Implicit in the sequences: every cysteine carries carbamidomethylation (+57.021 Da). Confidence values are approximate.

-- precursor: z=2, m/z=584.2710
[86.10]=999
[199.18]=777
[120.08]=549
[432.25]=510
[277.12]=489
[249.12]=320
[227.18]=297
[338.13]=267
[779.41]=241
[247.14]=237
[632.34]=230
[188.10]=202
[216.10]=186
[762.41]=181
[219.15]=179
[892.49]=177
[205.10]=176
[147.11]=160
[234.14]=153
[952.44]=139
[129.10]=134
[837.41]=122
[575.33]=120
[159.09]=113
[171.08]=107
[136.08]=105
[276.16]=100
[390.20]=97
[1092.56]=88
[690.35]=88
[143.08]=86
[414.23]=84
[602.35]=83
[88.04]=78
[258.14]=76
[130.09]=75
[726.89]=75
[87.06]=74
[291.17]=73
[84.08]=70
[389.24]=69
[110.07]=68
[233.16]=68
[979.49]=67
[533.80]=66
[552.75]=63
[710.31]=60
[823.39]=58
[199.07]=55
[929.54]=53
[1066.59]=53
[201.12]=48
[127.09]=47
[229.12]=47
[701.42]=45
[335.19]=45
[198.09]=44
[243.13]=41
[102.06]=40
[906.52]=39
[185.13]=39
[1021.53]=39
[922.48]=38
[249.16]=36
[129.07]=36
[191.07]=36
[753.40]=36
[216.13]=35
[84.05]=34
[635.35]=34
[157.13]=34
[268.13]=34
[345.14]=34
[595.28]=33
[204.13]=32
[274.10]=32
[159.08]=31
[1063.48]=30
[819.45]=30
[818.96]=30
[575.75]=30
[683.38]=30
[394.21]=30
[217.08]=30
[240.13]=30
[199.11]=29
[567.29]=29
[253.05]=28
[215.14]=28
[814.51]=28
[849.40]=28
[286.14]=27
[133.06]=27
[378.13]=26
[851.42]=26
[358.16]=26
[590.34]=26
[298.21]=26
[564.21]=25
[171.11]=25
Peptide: NTDFDWLEK
ID confidence: near certain
Chemical formula: C53H74N12O18
Theoretical neutral mass: 1166.5244 Da
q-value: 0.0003
Observed mass: 1166.527 Da
Order not fixed by the main ion series: N1-T2, D5-W6
Ion assignments: y(1) +K at 147.11 | y(2) +E at 276.16 | y(3) +L at 389.24 | y(5) +DW at 690.35 | y(6) +F at 837.41 | y(7) +D at 952.44 | b(2) +NT at 216.10 | y(1)-H2O at 129.10 | y(1)-NH3 at 130.09 | y(2)-H2O at 258.14 | b(2)-H2O at 198.09 | b(2)-NH3 at 199.07 | a(1) at 87.06 | a(2) at 188.10 | precursor-NH3++ at 575.75 | int(DFD) at 378.13 | int(DFDW) at 564.21 | Imm-E-H2O at 84.05 | Imm-K-NH3 at 84.08 | Imm-L/I at 86.10 | Imm-D at 88.04 | Imm-E at 102.06 | Imm-F at 120.08 | Imm-W at 159.09

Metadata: Source organism: Psylliodes chrysocephalus. Recorded for this sample: material: whole body, adult females (pool of 4). Digested with trypsin. Fragmentation: HCD; instrument: Q Exactive.